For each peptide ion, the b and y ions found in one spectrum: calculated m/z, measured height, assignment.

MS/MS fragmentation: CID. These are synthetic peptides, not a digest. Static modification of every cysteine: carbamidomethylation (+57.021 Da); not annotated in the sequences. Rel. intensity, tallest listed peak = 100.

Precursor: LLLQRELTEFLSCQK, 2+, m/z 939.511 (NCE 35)
- productMz:275.171 y:5.8 label:y2
- productMz:340.259 y:1.8 label:b3
- productMz:435.202 y:28.7 label:y3
- productMz:456.218 y:1.3 label:y7++
- productMz:468.318 y:3.9 label:b4
- productMz:484.300 y:3.1 label:b8++
- productMz:522.234 y:90.1 label:y4
- productMz:563.284 y:4.3 label:y9++
- productMz:622.356 y:9.7 label:b10++
- productMz:624.419 y:17.2 label:b5
- productMz:627.805 y:3.9 label:y10++
- productMz:635.318 y:41.7 label:y5
- productMz:678.898 y:6.8 label:b11++
- productMz:705.856 y:5.0 label:y11++
- productMz:722.414 y:6.9 label:b12++
- productMz:753.462 y:34.7 label:b6
- productMz:769.885 y:3.3 label:y12++
- productMz:782.387 y:82.9 label:y6
- productMz:802.429 y:8.3 label:b13++
- productMz:866.459 y:67.1 label:b14++
- productMz:866.546 y:67.1 label:b7
- productMz:911.429 y:43.8 label:y7
- productMz:967.594 y:30.6 label:b8
- productMz:1012.477 y:27.5 label:y8
- productMz:1096.636 y:100.0 label:b9
- productMz:1125.561 y:16.6 label:y9
- productMz:1243.704 y:53.3 label:b10
- productMz:1254.604 y:10.6 label:y10
- productMz:1356.789 y:65.3 label:b11
- productMz:1410.705 y:6.0 label:y11
- productMz:1443.821 y:20.4 label:b12
- productMz:1538.763 y:1.8 label:y12
- productMz:1603.851 y:4.7 label:b13
- productMz:1651.847 y:0.3 label:y13
- productMz:1731.910 y:2.7 label:b14

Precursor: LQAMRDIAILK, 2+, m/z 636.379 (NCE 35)
- productMz:242.150 y:8.1 label:b2
- productMz:260.197 y:20.8 label:y2
- productMz:279.205 y:0.1 label:y5++
- productMz:313.187 y:1.7 label:b3
- productMz:336.718 y:0.4 label:y6++
- productMz:358.181 y:1.1 label:b6++
- productMz:373.281 y:6.0 label:y3
- productMz:414.723 y:1.5 label:b7++
- productMz:414.769 y:1.5 label:y7++
- productMz:444.228 y:6.0 label:b4
- productMz:444.318 y:6.0 label:y4
- productMz:450.242 y:9.9 label:b8++
- productMz:480.289 y:1.9 label:y8++
- productMz:506.784 y:3.3 label:b9++
- productMz:515.807 y:6.1 label:y9++
- productMz:557.402 y:30.7 label:y5
- productMz:563.326 y:2.8 label:b10++
- productMz:579.837 y:6.4 label:y10++
- productMz:600.329 y:5.4 label:b5
- productMz:672.429 y:2.8 label:y6
- productMz:715.356 y:38.6 label:b6
- productMz:828.440 y:11.3 label:b7
- productMz:828.530 y:11.3 label:y7
- productMz:899.477 y:48.3 label:b8
- productMz:959.571 y:2.3 label:y8
- productMz:1012.561 y:100.0 label:b9
- productMz:1030.608 y:11.2 label:y9
- productMz:1125.645 y:49.5 label:b10
- productMz:1158.666 y:0.3 label:y10

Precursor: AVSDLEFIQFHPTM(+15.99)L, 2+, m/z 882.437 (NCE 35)
- productMz:279.137 y:4.8 label:y2
- productMz:373.172 y:3.7 label:b4
- productMz:380.185 y:9.0 label:y3
- productMz:445.215 y:4.5 label:y7++
- productMz:477.238 y:47.6 label:y4
- productMz:486.256 y:10.2 label:b5
- productMz:575.292 y:2.1 label:y9++
- productMz:614.297 y:64.6 label:y5
- productMz:615.298 y:38.5 label:b6
- productMz:639.813 y:4.5 label:y10++
- productMz:644.322 y:4.2 label:b11++
- productMz:692.848 y:2.3 label:b12++
- productMz:696.355 y:7.8 label:y11++
- productMz:743.372 y:10.1 label:b13++
- productMz:753.869 y:10.2 label:y12++
- productMz:761.365 y:95.1 label:y6
- productMz:762.367 y:90.6 label:b7
- productMz:797.385 y:31.9 label:y13++
- productMz:816.890 y:77.8 label:b14++
- productMz:875.451 y:4.0 label:b8
- productMz:889.424 y:40.4 label:y7
- productMz:1002.508 y:82.3 label:y8
- productMz:1003.509 y:71.5 label:b9
- productMz:1149.576 y:86.7 label:y9
- productMz:1150.578 y:100.0 label:b10
- productMz:1278.619 y:42.0 label:y10
- productMz:1287.637 y:54.3 label:b11
- productMz:1384.690 y:0.8 label:b12
- productMz:1391.703 y:6.9 label:y11
- productMz:1485.737 y:5.5 label:b13
- productMz:1506.730 y:3.4 label:y12
- productMz:1593.762 y:3.8 label:y13

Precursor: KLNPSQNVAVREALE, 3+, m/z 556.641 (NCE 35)
- productMz:227.145 y:0.4 label:b4++
- productMz:242.186 y:0.5 label:b2
- productMz:261.145 y:15.2 label:y2
- productMz:309.166 y:0.1 label:y5++
- productMz:332.182 y:0.7 label:y3
- productMz:334.690 y:0.2 label:b6++
- productMz:356.229 y:4.3 label:b3
- productMz:358.701 y:1.5 label:y6++
- productMz:391.711 y:7.9 label:b7++
- productMz:394.219 y:6.2 label:y7++
- productMz:441.246 y:39.8 label:b8++
- productMz:443.753 y:1.4 label:y8++
- productMz:453.282 y:0.4 label:b4
- productMz:461.224 y:3.3 label:y4
- productMz:476.764 y:12.3 label:b9++
- productMz:500.775 y:2.1 label:y9++
- productMz:526.298 y:10.5 label:b10++
- productMz:540.314 y:2.1 label:b5
- productMz:564.804 y:0.1 label:y10++
- productMz:604.349 y:9.3 label:b11++
- productMz:608.320 y:0.4 label:y11++
- productMz:617.325 y:8.4 label:y5
- productMz:656.846 y:4.9 label:y12++
- productMz:668.373 y:5.6 label:b6
- productMz:668.870 y:5.6 label:b12++
- productMz:704.389 y:99.2 label:b13++
- productMz:713.868 y:2.0 label:y13++
- productMz:716.394 y:17.7 label:y6
- productMz:760.931 y:100.0 label:b14++
- productMz:770.410 y:2.4 label:y14++
- productMz:782.416 y:10.2 label:b7
- productMz:787.431 y:49.7 label:y7
- productMz:881.484 y:3.9 label:b8
- productMz:886.499 y:2.3 label:y8
- productMz:952.521 y:1.3 label:b9
- productMz:1000.542 y:0.7 label:y9
- productMz:1051.589 y:0.1 label:b10
- productMz:1215.633 y:0.1 label:y11

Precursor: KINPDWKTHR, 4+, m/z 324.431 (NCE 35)
- productMz:121.597 y:0.1 label:b2++
- productMz:156.593 y:0.2 label:y2++
- productMz:175.119 y:4.1 label:y1
- productMz:178.618 y:0.9 label:b3++
- productMz:181.112 y:0.2 label:y4+++
- productMz:207.116 y:1.8 label:y3++
- productMz:227.145 y:1.4 label:b4++
- productMz:242.186 y:2.7 label:b2
- productMz:243.138 y:67.9 label:y5+++
- productMz:271.164 y:6.3 label:y4++
- productMz:281.480 y:1.2 label:y6+++
- productMz:284.658 y:5.9 label:b5++
- productMz:294.833 y:1.0 label:b7+++
- productMz:313.831 y:100.0 label:y7+++
- productMz:328.515 y:0.5 label:b8+++
- productMz:351.846 y:2.2 label:y8+++
- productMz:356.229 y:28.3 label:b3
- productMz:364.204 y:78.6 label:y5++
- productMz:374.201 y:2.3 label:b9+++
- productMz:377.698 y:0.6 label:b6++
- productMz:389.540 y:2.0 label:y9+++
- productMz:413.226 y:8.5 label:y3
- productMz:421.717 y:9.3 label:y6++
- productMz:453.282 y:2.5 label:b4
- productMz:470.243 y:6.8 label:y7++
- productMz:492.269 y:0.1 label:b8++
- productMz:527.265 y:0.8 label:y8++
- productMz:541.320 y:1.6 label:y4
- productMz:568.309 y:7.6 label:b5
- productMz:727.400 y:0.1 label:y5

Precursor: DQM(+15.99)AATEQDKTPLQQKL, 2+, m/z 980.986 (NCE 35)
- productMz:388.255 y:6.0 label:y3
- productMz:391.128 y:6.5 label:b3
- productMz:462.165 y:6.7 label:b4
- productMz:478.300 y:0.3 label:y8++
- productMz:516.314 y:10.6 label:y4
- productMz:533.202 y:9.5 label:b5
- productMz:618.264 y:1.4 label:b11++
- productMz:629.398 y:4.2 label:y5
- productMz:634.250 y:5.5 label:b6
- productMz:664.364 y:1.3 label:y11++
- productMz:666.790 y:1.3 label:b12++
- productMz:714.888 y:4.7 label:y12++
- productMz:723.332 y:1.0 label:b13++
- productMz:726.451 y:100.0 label:y6
- productMz:750.407 y:8.0 label:y13++
- productMz:763.293 y:9.3 label:b7
- productMz:785.925 y:12.1 label:y14++
- productMz:787.362 y:6.2 label:b14++
- productMz:827.499 y:52.6 label:y7
- productMz:851.391 y:13.3 label:b15++
- productMz:859.443 y:19.3 label:y15++
- productMz:891.351 y:40.2 label:b8
- productMz:915.439 y:41.6 label:b16++
- productMz:923.472 y:88.2 label:y16++
- productMz:955.594 y:51.6 label:y8
- productMz:1006.378 y:12.4 label:b9
- productMz:1070.620 y:18.7 label:y9
- productMz:1134.473 y:9.2 label:b10
- productMz:1198.679 y:15.2 label:y10
- productMz:1235.521 y:67.6 label:b11
- productMz:1327.722 y:15.7 label:y11
- productMz:1332.574 y:1.2 label:b12
- productMz:1428.769 y:26.0 label:y12
- productMz:1445.658 y:18.7 label:b13
- productMz:1499.806 y:9.2 label:y13
- productMz:1570.844 y:7.3 label:y14
- productMz:1573.716 y:16.2 label:b14
- productMz:1701.775 y:7.0 label:b15
- productMz:1717.879 y:0.7 label:y15

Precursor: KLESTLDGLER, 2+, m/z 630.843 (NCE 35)
- productMz:175.119 y:0.2 label:y1
- productMz:242.186 y:7.9 label:b2
- productMz:280.158 y:1.9 label:b5++
- productMz:295.151 y:1.9 label:y5++
- productMz:304.162 y:12.5 label:y2
- productMz:371.229 y:18.4 label:b3
- productMz:394.213 y:1.7 label:b7++
- productMz:402.217 y:2.2 label:y7++
- productMz:417.246 y:13.6 label:y3
- productMz:458.261 y:10.0 label:b4
- productMz:474.267 y:100.0 label:y4
- productMz:510.254 y:4.1 label:y9++
- productMz:559.309 y:16.1 label:b5
- productMz:589.294 y:79.9 label:y5
- productMz:672.393 y:27.7 label:b6
- productMz:702.378 y:27.3 label:y6
- productMz:787.420 y:69.7 label:b7
- productMz:803.426 y:25.1 label:y7
- productMz:844.441 y:5.2 label:b8
- productMz:890.458 y:60.6 label:y8
- productMz:957.525 y:5.8 label:b9
- productMz:1019.500 y:72.4 label:y9
- productMz:1086.568 y:15.2 label:b10
- productMz:1132.584 y:49.0 label:y10

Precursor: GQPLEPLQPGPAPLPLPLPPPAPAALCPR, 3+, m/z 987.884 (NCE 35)
- productMz:392.710 y:4.4 label:y7++
- productMz:396.224 y:1.2 label:b4
- productMz:432.202 y:1.3 label:y3
- productMz:476.755 y:1.3 label:y9++
- productMz:525.267 y:24.6 label:b5
- productMz:525.282 y:24.6 label:y10++
- productMz:545.286 y:1.6 label:y4
- productMz:573.808 y:100.0 label:y11++
- productMz:616.324 y:2.0 label:y5
- productMz:622.320 y:0.4 label:b6
- productMz:630.350 y:0.4 label:y12++
- productMz:678.876 y:14.7 label:y13++
- productMz:687.361 y:1.8 label:y6
- productMz:735.404 y:2.7 label:b7
- productMz:735.419 y:2.7 label:y14++
- productMz:784.413 y:26.5 label:y7
- productMz:840.487 y:1.0 label:y16++
- productMz:855.451 y:1.9 label:y8
- productMz:863.462 y:19.6 label:b8
- productMz:889.013 y:5.1 label:y17++
- productMz:924.532 y:2.6 label:y18++
- productMz:952.503 y:12.9 label:y9
- productMz:960.515 y:4.0 label:b9
- productMz:1001.569 y:0.8 label:y20++
- productMz:1017.536 y:0.6 label:b10
- productMz:1050.095 y:34.0 label:y21++
- productMz:1114.589 y:5.2 label:b11
- productMz:1146.609 y:41.7 label:y11
- productMz:1170.667 y:0.7 label:y23++
- productMz:1185.626 y:3.5 label:b12
- productMz:1259.693 y:1.4 label:y12
- productMz:1282.679 y:0.4 label:b13
- productMz:1340.256 y:0.2 label:y26++
- productMz:1356.746 y:8.0 label:y13
- productMz:1388.783 y:0.3 label:y27++
- productMz:1395.763 y:4.6 label:b14
- productMz:1452.812 y:0.1 label:y28++
- productMz:1469.830 y:0.2 label:y14
- productMz:1492.816 y:0.3 label:b15
- productMz:1566.882 y:0.5 label:y15
- productMz:1605.900 y:6.5 label:b16
- productMz:1777.019 y:0.1 label:y17
- productMz:1816.037 y:4.8 label:b18

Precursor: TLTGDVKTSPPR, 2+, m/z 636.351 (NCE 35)
- productMz:215.139 y:8.2 label:b2
- productMz:272.172 y:3.8 label:y2
- productMz:316.187 y:3.5 label:b3
- productMz:343.203 y:1.6 label:y6++
- productMz:358.203 y:3.5 label:b7++
- productMz:369.224 y:29.5 label:y3
- productMz:373.208 y:5.7 label:b4
- productMz:392.737 y:10.2 label:y7++
- productMz:408.727 y:0.4 label:b8++
- productMz:450.251 y:3.5 label:y8++
- productMz:452.243 y:5.2 label:b9++
- productMz:456.257 y:33.5 label:y4
- productMz:478.762 y:18.2 label:y9++
- productMz:488.235 y:13.9 label:b5
- productMz:529.285 y:100.0 label:y10++
- productMz:549.295 y:1.7 label:b11++
- productMz:557.304 y:61.4 label:y5
- productMz:585.828 y:21.9 label:y11++
- productMz:587.304 y:14.3 label:b6
- productMz:685.399 y:57.7 label:y6
- productMz:715.398 y:4.3 label:b7
- productMz:784.468 y:46.6 label:y7
- productMz:816.446 y:12.3 label:b8
- productMz:899.495 y:11.1 label:y8
- productMz:903.478 y:20.1 label:b9
- productMz:956.516 y:28.0 label:y9
- productMz:1000.531 y:1.2 label:b10
- productMz:1057.564 y:47.0 label:y10
- productMz:1097.584 y:1.6 label:b11
- productMz:1170.648 y:0.5 label:y11

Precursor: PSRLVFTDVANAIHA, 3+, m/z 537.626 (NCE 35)
- productMz:171.100 y:0.6 label:b3++
- productMz:185.092 y:1.4 label:b2
- productMz:227.114 y:12.0 label:y2
- productMz:263.143 y:4.5 label:y5++
- productMz:277.176 y:4.9 label:b5++
- productMz:298.661 y:1.6 label:y6++
- productMz:340.198 y:7.1 label:y3
- productMz:341.193 y:3.6 label:b3
- productMz:348.195 y:6.5 label:y7++
- productMz:350.711 y:5.7 label:b6++
- productMz:401.235 y:11.7 label:b7++
- productMz:405.709 y:3.4 label:y8++
- productMz:411.235 y:11.9 label:y4
- productMz:454.277 y:2.3 label:b4
- productMz:456.233 y:6.9 label:y9++
- productMz:458.748 y:74.8 label:b8++
- productMz:508.282 y:100.0 label:b9++
- productMz:525.278 y:46.9 label:y5
- productMz:529.767 y:9.7 label:y10++
- productMz:543.801 y:1.8 label:b10++
- productMz:553.346 y:10.9 label:b5
- productMz:579.301 y:4.2 label:y11++
- productMz:596.315 y:86.4 label:y6
- productMz:600.822 y:10.2 label:b11++
- productMz:636.341 y:19.6 label:b12++
- productMz:692.883 y:6.9 label:b13++
- productMz:695.383 y:18.2 label:y7
- productMz:700.414 y:11.8 label:b6
- productMz:713.894 y:0.8 label:y13++
- productMz:757.410 y:3.4 label:y14++
- productMz:801.462 y:6.7 label:b7
- productMz:810.410 y:14.7 label:y8
- productMz:911.458 y:3.8 label:y9
- productMz:916.489 y:14.9 label:b8
- productMz:1015.557 y:3.9 label:b9
- productMz:1058.526 y:1.0 label:y10
- productMz:1086.594 y:1.0 label:b10
- productMz:1200.637 y:0.1 label:b11
- productMz:1271.674 y:0.1 label:b12